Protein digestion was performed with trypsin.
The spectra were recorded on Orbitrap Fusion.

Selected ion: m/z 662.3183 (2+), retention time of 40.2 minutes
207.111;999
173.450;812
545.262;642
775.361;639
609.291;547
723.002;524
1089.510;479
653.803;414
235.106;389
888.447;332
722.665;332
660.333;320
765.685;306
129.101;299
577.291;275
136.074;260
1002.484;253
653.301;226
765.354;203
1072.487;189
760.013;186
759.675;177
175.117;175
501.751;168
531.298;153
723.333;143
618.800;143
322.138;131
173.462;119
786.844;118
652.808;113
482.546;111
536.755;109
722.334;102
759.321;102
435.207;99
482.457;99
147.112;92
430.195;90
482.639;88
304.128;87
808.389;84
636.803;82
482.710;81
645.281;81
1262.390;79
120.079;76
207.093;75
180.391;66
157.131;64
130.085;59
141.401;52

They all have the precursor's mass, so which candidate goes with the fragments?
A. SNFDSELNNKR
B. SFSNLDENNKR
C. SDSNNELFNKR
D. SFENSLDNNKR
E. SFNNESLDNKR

SFSNLDENNKR, choice B. b and y ions that find a matching peak: 3 for A, 12 for B, 2 for C, 6 for D and 5 for E.

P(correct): 0.99
Identified fragments:
- imm F, 120.079
- y1, 175.117
- a2, 207.111
- b2, 235.106
- b3-H2O, 304.128
- b3, 322.138
- y8 2+, 501.751
- y4, 531.298
- y9-NH3 2+, 536.755
- y9 2+, 545.262
- y10 2+, 618.800
- parent-H2O 2+, 653.301
- parent-NH3 2+, 653.803
- y5, 660.333
- y6, 775.361
- y7, 888.447
- y8, 1002.484
- y9-NH3, 1072.487
- y9, 1089.510